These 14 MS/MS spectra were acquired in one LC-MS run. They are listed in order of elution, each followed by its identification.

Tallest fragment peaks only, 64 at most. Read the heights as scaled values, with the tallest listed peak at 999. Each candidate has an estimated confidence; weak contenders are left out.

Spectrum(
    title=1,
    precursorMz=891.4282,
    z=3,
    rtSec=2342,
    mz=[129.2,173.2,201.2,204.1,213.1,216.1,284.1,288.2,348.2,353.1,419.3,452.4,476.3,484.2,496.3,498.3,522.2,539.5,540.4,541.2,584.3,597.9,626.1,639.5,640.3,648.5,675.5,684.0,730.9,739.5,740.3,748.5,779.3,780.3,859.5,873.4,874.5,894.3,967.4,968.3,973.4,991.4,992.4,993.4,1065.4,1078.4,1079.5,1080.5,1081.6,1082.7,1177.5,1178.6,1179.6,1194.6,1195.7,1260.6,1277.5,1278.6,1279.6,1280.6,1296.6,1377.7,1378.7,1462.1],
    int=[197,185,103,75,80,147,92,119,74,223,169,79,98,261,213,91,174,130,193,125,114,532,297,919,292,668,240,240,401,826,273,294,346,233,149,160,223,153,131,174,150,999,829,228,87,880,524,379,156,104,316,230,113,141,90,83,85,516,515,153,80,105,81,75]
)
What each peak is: y(2)+ +GK = 204.1 | y(4)+ +SG = 348.2 | y(5)+ +A = 419.3 | y(6)+ +C = 522.2 | y(9)+ +GSL = 779.3 | y(10)+ +D = 894.3 | y(11)+ +P = 991.4 | y(11)++ = 496.3 | y(12)+ +S = 1078.4 | y(13)+ +V = 1177.5 | y(14)+ +T = 1278.6 | y(15)+ +V = 1377.7 | b(2)+ +TN = 216.1 | b(3)+ +H = 353.1 | b(9)+ = 967.4 | b(9)++ = 484.2 | b(11)+ +LN = 1194.6 | b(11)++ = 597.9 | b(12)++ +T = 648.5 | b(14)++ +VT = 748.5 | y(11)-H2O+ = 973.4 | y(14)-H2O+ = 1260.6 | y(14)++ or b(12)-H2O++ = 639.5 | b(14)-H2O++ or y(16)++ = 739.5 | y(12)+ iso1 = 1079.5 | y(13)+ iso1 = 1178.6 | b(11)+ iso1 = 1195.7 | y(14)+ iso1 = 1279.6 | y(15)+ iso1 = 1378.7
Peptide call: TNHIGHSGYLNTVTVSPDGSLCASGGK [confident]
Modifications: none
Chemical formula: C112H178N34O40S

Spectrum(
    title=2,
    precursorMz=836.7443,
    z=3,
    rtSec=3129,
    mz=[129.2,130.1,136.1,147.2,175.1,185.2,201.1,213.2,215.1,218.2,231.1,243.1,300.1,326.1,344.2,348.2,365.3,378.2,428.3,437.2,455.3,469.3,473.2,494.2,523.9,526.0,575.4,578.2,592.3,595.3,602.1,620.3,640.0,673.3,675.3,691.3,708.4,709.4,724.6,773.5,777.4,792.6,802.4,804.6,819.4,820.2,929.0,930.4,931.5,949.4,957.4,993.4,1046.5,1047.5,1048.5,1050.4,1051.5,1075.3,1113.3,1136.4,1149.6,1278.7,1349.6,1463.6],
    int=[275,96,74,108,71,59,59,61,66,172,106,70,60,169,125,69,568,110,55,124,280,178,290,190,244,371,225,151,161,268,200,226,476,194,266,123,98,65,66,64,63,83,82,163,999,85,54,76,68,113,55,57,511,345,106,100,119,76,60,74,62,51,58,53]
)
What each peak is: y(1)+ +K = 147.2 | y(7)+ = 777.4 | y(9)+ +GD = 949.4 | y(10)+ +P = 1046.5 | y(10)++ = 523.9 | b(8)++ = 469.3 | b(9)+ +L = 1050.4 | b(9)++ = 526.0 | b(10)+ +V = 1149.6 | b(10)++ = 575.4 | b(11)+ +E = 1278.7 | b(11)++ = 640.0 | b(12)+ +A = 1349.6 | b(12)++ = 675.3 | b(16)+++ = 578.2 | b(20)++ = 1075.3 | y(1)-H2O+ = 129.2 | y(10)+ iso1 = 1047.5
Peptide call: SVEM[Oxidation]HHEALVEALPGDNVGFNVK [fairly confident]
Modifications: oxidation on M4
Chemical formula: C109H170N30O36S
Taxon: Xenopus laevis

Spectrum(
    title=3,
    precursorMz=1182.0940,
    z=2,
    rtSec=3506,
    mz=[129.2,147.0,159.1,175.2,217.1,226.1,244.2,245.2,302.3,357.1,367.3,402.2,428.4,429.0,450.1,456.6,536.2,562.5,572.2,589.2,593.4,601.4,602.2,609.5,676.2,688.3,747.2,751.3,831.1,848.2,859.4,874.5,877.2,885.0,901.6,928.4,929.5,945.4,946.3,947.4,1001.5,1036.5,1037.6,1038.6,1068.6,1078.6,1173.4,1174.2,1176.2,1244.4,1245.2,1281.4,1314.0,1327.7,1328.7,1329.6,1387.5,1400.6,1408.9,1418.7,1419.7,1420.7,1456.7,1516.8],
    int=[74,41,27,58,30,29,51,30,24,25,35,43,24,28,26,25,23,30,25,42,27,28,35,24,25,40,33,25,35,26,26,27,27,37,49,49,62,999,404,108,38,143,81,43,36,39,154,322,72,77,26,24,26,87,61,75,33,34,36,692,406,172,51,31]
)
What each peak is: y(1)+ +R = 175.2 | y(4)+ +YVV = 536.2 | y(5)+ +G = 593.4 | y(8)+ +EWK = 1036.5 | y(12)+ = 1418.7 | b(5)+ = 589.2 | b(6)+ +V = 688.3 | b(9)+ +AAD = 945.4 | b(13)+ = 1327.7 | b(14)+ +E = 1456.7 | y(12)-H2O+ = 1400.6 | y(13)-NH3+ = 1516.8 | b(5)-NH3+ = 572.2 | b(9)-NH3+ = 928.4 | a(1)+ = 129.2 | p-H2O++ = 1173.4 | imm(W) = 159.1 | b(9)+ iso1 = 946.3 | y(8)+ iso1 = 1037.6 | b(13)+ iso1 = 1328.7 | y(12)+ iso1 = 1419.7
Peptide call: RMATEVAADPLGDEWKGYVVR [fairly confident]
Modifications: none
Chemical formula: C104H163N29O32S
Taxon: Xenopus laevis

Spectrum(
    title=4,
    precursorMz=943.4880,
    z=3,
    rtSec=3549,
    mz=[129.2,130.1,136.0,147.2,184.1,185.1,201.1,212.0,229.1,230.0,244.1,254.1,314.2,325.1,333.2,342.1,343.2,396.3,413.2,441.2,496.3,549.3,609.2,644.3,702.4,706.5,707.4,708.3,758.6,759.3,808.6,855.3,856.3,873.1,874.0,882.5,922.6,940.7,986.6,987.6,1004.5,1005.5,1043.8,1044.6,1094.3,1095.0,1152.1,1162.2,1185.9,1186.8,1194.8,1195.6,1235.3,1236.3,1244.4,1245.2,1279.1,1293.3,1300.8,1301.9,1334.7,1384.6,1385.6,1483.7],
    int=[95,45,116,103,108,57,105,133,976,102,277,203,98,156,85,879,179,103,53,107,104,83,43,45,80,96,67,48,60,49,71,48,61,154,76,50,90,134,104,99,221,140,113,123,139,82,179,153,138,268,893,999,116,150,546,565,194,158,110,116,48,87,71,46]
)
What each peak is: y(1)+ +K = 147.2 | y(3)+ +SV = 333.2 | y(4)+ +Y = 496.3 | y(5)+ +L = 609.2 | y(6)+ +P = 706.5 | y(9)+ +PNS = 1004.5 | y(12)++ +QRD = 702.4 | y(14)++ +VL = 808.6 | y(15)++ +E = 873.1 | y(16)++ +V = 922.6 | y(18)++ +NQ = 1043.8 | y(19)++ +T = 1094.3 | y(21)++ +SN = 1194.8 | y(22)++ +V = 1244.4 | y(23)++ +L = 1300.8 | b(2)+ +NN = 229.1 | b(3)+ +L = 342.1 | b(4)+ +V = 441.2 | b(15)++ = 855.3 | y(1)-H2O+ = 129.2 | y(22)-H2O++ = 1235.3 | b(2)-NH3+ = 212.0 | b(3)-NH3+ = 325.1 | b(11)-H2O+ = 1195.6 | a(2)+ = 201.1 | a(3)+ = 314.2 | a(4)+ = 413.2 | y(17)++ or y(9)-H2O+ = 986.6 | imm(Y) = 136.0 | y(9)+ iso1 = 1005.5
Peptide call: NNLVSNTNQVEVLQRDPNSPLYSVK [confident]
Modifications: none
Chemical formula: C121H198N36O42
Taxon: Xenopus laevis

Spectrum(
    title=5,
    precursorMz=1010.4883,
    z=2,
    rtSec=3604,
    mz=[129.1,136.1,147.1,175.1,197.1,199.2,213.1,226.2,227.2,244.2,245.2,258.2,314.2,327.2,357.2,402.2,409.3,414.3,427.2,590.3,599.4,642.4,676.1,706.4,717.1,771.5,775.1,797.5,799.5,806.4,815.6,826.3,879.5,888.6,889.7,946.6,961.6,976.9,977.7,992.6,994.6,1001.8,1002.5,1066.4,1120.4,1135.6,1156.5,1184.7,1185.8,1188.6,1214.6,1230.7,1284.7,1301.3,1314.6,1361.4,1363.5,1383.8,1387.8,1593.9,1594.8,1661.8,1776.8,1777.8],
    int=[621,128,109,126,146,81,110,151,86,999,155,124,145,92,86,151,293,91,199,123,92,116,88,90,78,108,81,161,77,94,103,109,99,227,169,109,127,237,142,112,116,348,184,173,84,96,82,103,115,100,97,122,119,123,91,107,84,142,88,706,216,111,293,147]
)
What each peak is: y(1)+ +K = 147.1 | y(2)+ +P = 244.2 | y(5)+ +CKD = 590.3 | y(7)+ +TD = 806.4 | y(9)+ +FI = 1066.4 | y(11)+ +FT = 1314.6 | y(16)++ = 946.6 | b(4)+ = 414.3 | b(6)+ +EY = 706.4 | b(10)+ = 1214.6 | b(14)+ = 1661.8 | b(15)+ +D = 1776.8 | y(1)-H2O+ = 129.1 | y(2)-H2O+ = 226.2 | p-H2O++ = 1001.8 | imm(Y) = 136.1 | b(15)+ iso1 = 1777.8
Peptide call: KIGDEYFTFITDCKDPK [confident]
Modifications: none
Chemical formula: C92H138N20O29S

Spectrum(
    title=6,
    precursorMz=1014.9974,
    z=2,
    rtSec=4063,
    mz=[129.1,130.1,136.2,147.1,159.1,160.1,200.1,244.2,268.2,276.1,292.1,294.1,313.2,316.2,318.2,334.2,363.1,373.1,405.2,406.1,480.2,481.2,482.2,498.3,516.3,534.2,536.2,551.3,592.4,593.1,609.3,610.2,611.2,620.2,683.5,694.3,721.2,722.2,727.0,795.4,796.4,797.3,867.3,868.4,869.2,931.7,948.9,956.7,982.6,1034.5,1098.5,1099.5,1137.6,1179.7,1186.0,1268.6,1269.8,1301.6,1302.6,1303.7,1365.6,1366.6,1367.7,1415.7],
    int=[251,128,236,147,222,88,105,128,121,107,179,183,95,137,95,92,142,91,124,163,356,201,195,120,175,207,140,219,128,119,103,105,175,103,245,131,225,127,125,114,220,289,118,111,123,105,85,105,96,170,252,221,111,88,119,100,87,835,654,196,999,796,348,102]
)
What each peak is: y(5)+ = 620.2 | y(9)+ = 1098.5 | y(11)+ +GL = 1268.6 | y(12)+ +P = 1365.6 | y(12)++ = 683.5 | b(4)+ = 480.2 | b(5)+ +A = 551.3 | b(5)-NH3+ = 534.2 | imm(Y) = 136.2 | y(11)+ iso1 = 1269.8 | y(12)+ iso1 = 1366.6
Peptide call: STYQALPGLPAM[Oxidation]YGYPQR [fairly confident]
Modifications: oxidation on M12
Chemical formula: C92H137N23O27S

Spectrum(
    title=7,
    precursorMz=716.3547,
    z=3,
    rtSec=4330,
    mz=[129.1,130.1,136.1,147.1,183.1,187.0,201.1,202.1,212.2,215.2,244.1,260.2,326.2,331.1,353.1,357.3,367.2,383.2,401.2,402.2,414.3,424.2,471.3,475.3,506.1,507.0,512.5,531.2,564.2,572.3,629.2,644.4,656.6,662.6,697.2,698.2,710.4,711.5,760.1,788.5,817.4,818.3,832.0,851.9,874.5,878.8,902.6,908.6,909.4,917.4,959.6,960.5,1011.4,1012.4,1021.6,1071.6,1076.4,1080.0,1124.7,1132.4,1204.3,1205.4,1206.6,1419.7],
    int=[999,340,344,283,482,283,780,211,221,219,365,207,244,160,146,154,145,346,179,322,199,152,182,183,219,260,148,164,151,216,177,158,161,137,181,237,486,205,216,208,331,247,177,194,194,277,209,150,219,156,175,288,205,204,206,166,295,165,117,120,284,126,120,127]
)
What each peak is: y(1)+ +K = 147.1 | y(2)+ +L = 260.2 | y(3)+ +A = 331.1 | y(4)+ +A = 402.2 | y(5)+ +E = 531.2 | y(7)+ +AW = 788.5 | y(8)+ +E = 917.4 | y(13)+ = 1419.7 | y(14)++ +V = 760.1 | y(14)+++ = 507.0 | y(15)++ +D = 817.4 | y(17)++ +GL = 902.6 | b(4)+ = 401.2 | b(6)+ +LD = 629.2 | b(17)++ = 909.4 | y(1)-H2O+ = 129.1 | b(3)-H2O+ = 326.2 | b(4)-H2O+ = 383.2 | a(2)+ = 201.1
Peptide call: EVDGLDVSKEGTEAWEAALK [confident]
Modifications: none
Chemical formula: C93H147N23O35

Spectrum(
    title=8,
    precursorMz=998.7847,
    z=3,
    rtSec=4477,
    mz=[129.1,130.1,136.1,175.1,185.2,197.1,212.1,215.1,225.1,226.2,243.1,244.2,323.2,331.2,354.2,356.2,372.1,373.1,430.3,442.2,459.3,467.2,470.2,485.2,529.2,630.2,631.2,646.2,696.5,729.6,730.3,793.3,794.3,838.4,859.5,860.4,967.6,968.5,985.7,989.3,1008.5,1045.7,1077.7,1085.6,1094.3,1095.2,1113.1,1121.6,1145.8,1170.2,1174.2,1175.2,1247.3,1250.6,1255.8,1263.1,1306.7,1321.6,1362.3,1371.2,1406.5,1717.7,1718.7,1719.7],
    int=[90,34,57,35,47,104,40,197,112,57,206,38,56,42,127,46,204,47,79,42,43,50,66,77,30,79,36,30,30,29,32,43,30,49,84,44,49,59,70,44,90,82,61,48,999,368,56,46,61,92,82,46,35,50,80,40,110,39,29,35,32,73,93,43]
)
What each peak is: y(3)+ +LAK = 331.2 | y(4)+ +K = 459.3 | y(14)+ = 1717.7 | y(14)++ = 859.5 | y(17)++ +PQF = 1045.7 | y(18)++ +P = 1094.3 | y(20)++ +GC = 1174.2 | y(21)++ +Y = 1255.8 | b(2)+ +EI = 243.1 | b(3)+ +E = 372.1 | b(4)+ +L = 485.2 | y(1)-H2O+ = 129.1 | y(4)-NH3+ = 442.2 | b(2)-H2O+ = 225.1 | b(3)-H2O+ = 354.2 | b(4)-H2O+ = 467.2 | b(5)-H2O+ = 630.2 | a(2)+ = 215.1 | imm(Y) = 136.1 | b(3)+ iso1 = 373.1 | b(5)-H2O+ iso1 = 631.2 | y(14)+ iso1 = 1718.7
Peptide call: EIELYGCPPQFPEEEEEEEEEKLAK [fairly confident]
Modifications: none
Chemical formula: C131H196N28O50S
Taxon: Xenopus laevis

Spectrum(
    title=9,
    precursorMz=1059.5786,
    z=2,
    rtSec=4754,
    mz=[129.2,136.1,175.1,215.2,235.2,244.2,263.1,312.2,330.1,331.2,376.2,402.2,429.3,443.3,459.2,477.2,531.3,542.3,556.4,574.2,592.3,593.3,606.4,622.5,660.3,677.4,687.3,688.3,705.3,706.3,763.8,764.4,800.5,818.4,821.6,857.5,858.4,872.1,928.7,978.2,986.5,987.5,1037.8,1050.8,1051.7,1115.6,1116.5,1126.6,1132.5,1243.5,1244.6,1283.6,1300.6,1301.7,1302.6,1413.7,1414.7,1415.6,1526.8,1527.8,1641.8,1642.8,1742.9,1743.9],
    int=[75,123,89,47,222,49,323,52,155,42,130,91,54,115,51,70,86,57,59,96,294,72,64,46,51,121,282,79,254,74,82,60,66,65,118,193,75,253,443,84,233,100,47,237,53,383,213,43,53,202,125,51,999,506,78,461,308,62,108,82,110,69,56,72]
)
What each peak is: y(1)+ +R = 175.1 | y(3)+ +NL = 402.2 | y(4)+ +E = 531.3 | y(9)+ = 986.5 | y(10)+ +E = 1115.6 | y(11)+ +K = 1243.5 | y(12)+ +G = 1300.6 | y(13)+ +I = 1413.7 | y(14)+ +I = 1526.8 | y(14)++ = 763.8 | y(15)+ +D = 1641.8 | y(15)++ = 821.6 | y(16)+ +T = 1742.9 | y(16)++ = 872.1 | y(17)++ +L = 928.7 | y(18)++ +V = 978.2 | b(2)+ +YV = 263.1 | b(3)+ +L = 376.2 | b(4)+ +T = 477.2 | b(5)+ +D = 592.3 | b(6)+ +I = 705.3 | b(7)+ +I = 818.4 | b(10)+ +GKE = 1132.5 | y(12)-NH3+ = 1283.6 | b(4)-H2O+ = 459.2 | b(5)-H2O+ = 574.2 | a(2)+ = 235.2 | a(6)+ = 677.4 | y(6)+ or b(6)-H2O+ = 687.3 | y(8)+ or b(8)-H2O+ = 857.5 | p-H2O++ = 1050.8 | b(5)+ iso1 = 593.3 | b(6)+ iso1 = 706.3 | y(9)+ iso1 = 987.5 | y(10)+ iso1 = 1116.5 | y(12)+ iso1 = 1301.7 | y(13)+ iso1 = 1414.7 | y(14)+ iso1 = 1527.8 | y(15)+ iso1 = 1642.8 | y(16)+ iso1 = 1743.9
Peptide call: YVLTDIIGKEEGIGVENLR [confident]
Modifications: none
Chemical formula: C94H156N24O31
Taxon: Xenopus laevis

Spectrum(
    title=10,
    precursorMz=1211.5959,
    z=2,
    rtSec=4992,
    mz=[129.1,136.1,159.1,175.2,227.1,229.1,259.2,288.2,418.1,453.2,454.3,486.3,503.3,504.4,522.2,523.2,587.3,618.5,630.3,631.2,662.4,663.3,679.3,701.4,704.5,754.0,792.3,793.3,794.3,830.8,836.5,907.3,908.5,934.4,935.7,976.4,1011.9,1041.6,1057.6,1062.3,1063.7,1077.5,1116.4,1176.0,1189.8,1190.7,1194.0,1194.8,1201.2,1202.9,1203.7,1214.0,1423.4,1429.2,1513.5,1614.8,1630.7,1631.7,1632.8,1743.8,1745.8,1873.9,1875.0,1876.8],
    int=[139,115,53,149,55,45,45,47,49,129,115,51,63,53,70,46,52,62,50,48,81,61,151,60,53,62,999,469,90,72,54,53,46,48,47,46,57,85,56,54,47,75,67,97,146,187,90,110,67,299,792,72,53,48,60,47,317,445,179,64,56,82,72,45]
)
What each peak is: y(1)+ +R = 175.2 | y(3)+ +MF = 453.2 | y(5)+ +PE = 679.3 | y(6)+ +I = 792.3 | y(7)+ +D = 907.3 | b(4)+ = 503.3 | b(14)+ = 1630.7 | b(15)+ +I = 1743.8 | y(5)-NH3+ = 662.4 | b(4)-NH3+ = 486.3 | b(6)-NH3+ = 701.4 | a(1)+ = 129.1 | p-H2O++ = 1202.9 | imm(Y) = 136.1 | y(6)+ iso1 = 793.3
Peptide call: RFQAQSLGTTYVYDIPEMFR [fairly confident]
Modifications: none
Chemical formula: C110H164N28O32S

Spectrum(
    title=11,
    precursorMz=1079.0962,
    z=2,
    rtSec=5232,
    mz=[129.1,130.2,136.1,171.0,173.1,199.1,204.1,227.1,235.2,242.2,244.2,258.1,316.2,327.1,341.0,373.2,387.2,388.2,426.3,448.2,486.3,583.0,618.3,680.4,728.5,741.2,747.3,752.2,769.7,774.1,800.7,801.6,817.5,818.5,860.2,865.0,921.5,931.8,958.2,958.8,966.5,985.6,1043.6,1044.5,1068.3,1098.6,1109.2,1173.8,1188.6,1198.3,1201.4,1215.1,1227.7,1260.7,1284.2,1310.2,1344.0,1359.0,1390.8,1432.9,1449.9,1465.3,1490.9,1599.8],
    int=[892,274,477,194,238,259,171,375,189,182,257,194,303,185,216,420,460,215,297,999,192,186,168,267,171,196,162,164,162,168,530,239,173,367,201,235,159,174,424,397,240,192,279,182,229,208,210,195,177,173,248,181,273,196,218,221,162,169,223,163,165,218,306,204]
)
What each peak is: y(2)+ +GK = 204.1 | y(4)+ +PF = 448.2 | y(6)+ +GL = 618.3 | y(8)+ +SL = 818.5 | y(9)+ +I = 931.8 | y(11)+ +EI = 1173.8 | y(12)+ +S = 1260.7 | y(14)+ +TE = 1490.9 | y(18)++ = 958.8 | b(2)+ +KI = 242.2 | y(1)-H2O+ = 129.1 | b(9)-H2O+ = 966.5
Peptide call: KIPNDVTESEIISLGLPFGK [confident]
Modifications: none
Chemical formula: C98H161N23O31

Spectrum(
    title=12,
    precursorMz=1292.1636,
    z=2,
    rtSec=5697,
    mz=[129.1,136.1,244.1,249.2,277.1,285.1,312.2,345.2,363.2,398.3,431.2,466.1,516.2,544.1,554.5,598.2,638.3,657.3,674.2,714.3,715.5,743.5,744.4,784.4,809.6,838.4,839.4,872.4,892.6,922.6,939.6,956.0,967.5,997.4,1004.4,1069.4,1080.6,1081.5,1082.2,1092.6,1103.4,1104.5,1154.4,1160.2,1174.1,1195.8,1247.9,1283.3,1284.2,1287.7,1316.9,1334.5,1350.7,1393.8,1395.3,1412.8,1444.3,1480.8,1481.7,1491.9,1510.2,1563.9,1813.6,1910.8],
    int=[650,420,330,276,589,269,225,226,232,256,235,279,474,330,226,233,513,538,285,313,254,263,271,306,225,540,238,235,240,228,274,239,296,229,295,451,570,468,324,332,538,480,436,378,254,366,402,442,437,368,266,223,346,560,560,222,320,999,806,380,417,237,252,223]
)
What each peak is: y(3)+ +ESK = 363.2 | y(5)+ +FK = 638.3 | y(7)+ +SL = 838.4 | y(8)+ +E = 967.5 | y(9)+ +L = 1080.6 | y(10)+ +D = 1195.8 | y(12)+ +PT = 1393.8 | y(13)+ +S = 1480.8 | y(19)++ = 1069.4 | y(21)++ +IG = 1154.4 | b(2)+ +LY = 277.1 | b(6)+ = 674.2 | b(9)+ +SEN = 1004.4 | b(10)+ +V = 1103.4 | b(12)+ +SP = 1287.7 | y(1)-H2O+ = 129.1 | y(3)-H2O+ = 345.2 | b(6)-NH3+ = 657.3 | b(7)-H2O+ = 743.5 | b(7)-NH3+ = 744.4 | b(8)-H2O+ = 872.4 | a(2)+ = 249.2 | p-H2O++ = 1283.3 | imm(Y) = 136.1 | y(7)+ iso1 = 839.4 | y(9)+ iso1 = 1081.5 | y(13)+ iso1 = 1481.7
Peptide call: LYIGNLSENVSPTDLESLFKESK [confident]
Modifications: none
Chemical formula: C115H183N27O40

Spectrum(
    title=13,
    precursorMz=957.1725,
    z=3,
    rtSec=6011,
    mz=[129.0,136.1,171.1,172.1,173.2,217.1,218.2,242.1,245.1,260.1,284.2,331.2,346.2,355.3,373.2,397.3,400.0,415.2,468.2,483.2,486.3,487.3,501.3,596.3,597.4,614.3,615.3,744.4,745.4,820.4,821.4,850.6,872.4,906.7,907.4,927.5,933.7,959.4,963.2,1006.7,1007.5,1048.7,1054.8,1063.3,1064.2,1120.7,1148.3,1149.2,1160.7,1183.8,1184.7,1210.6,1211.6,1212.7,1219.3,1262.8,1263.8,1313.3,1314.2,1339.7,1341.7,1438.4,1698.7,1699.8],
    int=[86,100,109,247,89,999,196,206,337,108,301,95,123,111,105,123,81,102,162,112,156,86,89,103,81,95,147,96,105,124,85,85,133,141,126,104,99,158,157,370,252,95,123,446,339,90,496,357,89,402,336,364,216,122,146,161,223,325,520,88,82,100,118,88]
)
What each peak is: y(2)+ +HK = 284.2 | y(3)+ +L = 397.3 | y(4)+ +A = 468.2 | y(5)+ +F = 615.3 | y(6)+ +E = 744.4 | y(7)+ +K = 872.4 | y(10)+ +PQL = 1210.6 | y(11)+ +E = 1339.7 | y(14)+ +DED = 1698.7 | y(15)++ +L = 906.7 | y(16)++ +L = 963.2 | y(17)++ +S = 1006.7 | y(20)++ +GIL = 1148.3 | y(21)++ +A = 1183.8 | y(22)++ +A = 1219.3 | y(23)++ +S = 1262.8 | y(24)++ +T = 1313.3 | b(2)+ +MI = 245.1 | b(3)+ +T = 346.2 | b(8)+ = 745.4 | y(1)-H2O+ = 129.0 | b(4)-H2O+ = 415.2 | b(7)-H2O+ = 614.3 | b(10)-H2O+ = 927.5 | a(2)+ = 217.1 | y(18)++ or b(20)++ = 1063.3 | y(10)+ iso1 = 1211.6 | y(14)+ iso1 = 1699.8
Peptide call: MITSAAGILSLLDEDEPQLKEFALHK [confident]
Modifications: none
Chemical formula: C128H209N31O41S

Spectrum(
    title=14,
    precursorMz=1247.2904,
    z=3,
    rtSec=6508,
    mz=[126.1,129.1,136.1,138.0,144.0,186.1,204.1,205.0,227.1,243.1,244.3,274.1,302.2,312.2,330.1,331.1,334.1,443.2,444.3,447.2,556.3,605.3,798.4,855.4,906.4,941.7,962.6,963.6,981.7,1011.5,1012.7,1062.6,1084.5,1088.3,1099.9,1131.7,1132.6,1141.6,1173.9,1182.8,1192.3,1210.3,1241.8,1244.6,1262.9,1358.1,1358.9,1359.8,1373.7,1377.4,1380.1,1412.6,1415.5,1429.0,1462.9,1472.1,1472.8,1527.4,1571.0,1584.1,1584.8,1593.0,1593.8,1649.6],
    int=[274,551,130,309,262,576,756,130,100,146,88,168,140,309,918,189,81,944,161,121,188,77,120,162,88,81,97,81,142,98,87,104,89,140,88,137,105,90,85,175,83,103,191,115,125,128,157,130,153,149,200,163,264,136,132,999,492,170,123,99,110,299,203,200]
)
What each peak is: y(2)+ +GK = 204.1 | y(4)+ +WG = 447.2 | y(6)+ +GT = 605.3 | y(8)+ +YS = 855.4 | y(10)+ +GV = 1011.5 | y(18)++ = 962.6 | y(24)++ = 1358.9 | y(26)++ +PE = 1472.1 | y(26)+++ = 981.7 | y(28)++ +NQ = 1593.0 | y(29)++ +I = 1649.6 | y(29)+++ = 1099.9 | b(3)+ +[Acetyl]-SSL = 330.1 | b(4)+ +L = 443.2 | b(5)+ +I = 556.3 | b(7)+ +NQ = 798.4 | y(1)-H2O+ = 129.1 | y(2)-H2O+ = 186.1 | y(3)-H2O+ = 243.1 | y(26)-H2O++ = 1462.9 | b(3)-H2O+ = 312.2 | a(3)+ = 302.2 | y(21)-H2O++ or y(30)-H2O+++ = 1131.7 | imm(Y) = 136.1 | b(4)+ iso1 = 444.3
Peptide call: [Acetyl]-SSLLINQPEYSWLKDLGLKEENEGVYSGTWGGK [fairly confident]
Modifications: acetylation on the N-terminus
Chemical formula: C169H255N41O55

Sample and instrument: Sample source (organism): Xenopus laevis. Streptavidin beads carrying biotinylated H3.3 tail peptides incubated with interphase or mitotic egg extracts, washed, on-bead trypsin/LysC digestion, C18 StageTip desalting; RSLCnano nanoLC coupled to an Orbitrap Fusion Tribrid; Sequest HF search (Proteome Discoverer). The sample: material: egg extract; extract: biotinylated H3.3 N-terminal tail peptide pull-down, streptavidin beads. Protein cleavage by trypsin. Fragmentation: HCD. Fragment m/z values are accurate only to about 0.5.